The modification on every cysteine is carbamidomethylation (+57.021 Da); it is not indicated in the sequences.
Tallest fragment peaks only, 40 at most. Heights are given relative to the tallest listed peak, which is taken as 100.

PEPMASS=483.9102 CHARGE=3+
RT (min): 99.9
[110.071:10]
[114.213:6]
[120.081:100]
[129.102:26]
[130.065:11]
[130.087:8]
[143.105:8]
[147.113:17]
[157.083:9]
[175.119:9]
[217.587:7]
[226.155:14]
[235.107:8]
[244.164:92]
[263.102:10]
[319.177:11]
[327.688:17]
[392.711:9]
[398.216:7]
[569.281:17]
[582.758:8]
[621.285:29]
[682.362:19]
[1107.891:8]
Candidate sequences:
- FLHGNLFDFDPK 0.99
Formula: C70H96N16O18
Calculated monoisotopic mass: 1448.7089 Da
Share of listed intensity explained: 77%
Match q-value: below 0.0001
Protein match: Isoleucine--tRNA ligase (ileS, A0ABM5LW45)
Observed mass: 1448.709 Da
Order taken from the database: F1-H3, G4-N5, D8-D10
Ion assignments: 147.11 = y1, 244.16 = y2, 621.29 = y5, 398.22 = b3, 569.28 = b5, 682.36 = b6, 129.10 = y1-H2O, 130.09 = y1-NH3, 226.16 = y2-H2O, 235.11 = int. FD-CO, 263.10 = int. FD, 110.07 = imm. H, 120.08 = imm. F

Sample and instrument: Sample source (organism): Bacillus atrophaeus ATCC 9372. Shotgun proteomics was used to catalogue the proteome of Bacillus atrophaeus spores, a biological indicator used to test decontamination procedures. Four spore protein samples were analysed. The sample: strain: ATCC 9372; material: spores; extract: SDS-PAGE single band, trypsin digest. Peptides were produced with trypsin as the protease. Spectra from Q Exactive HF.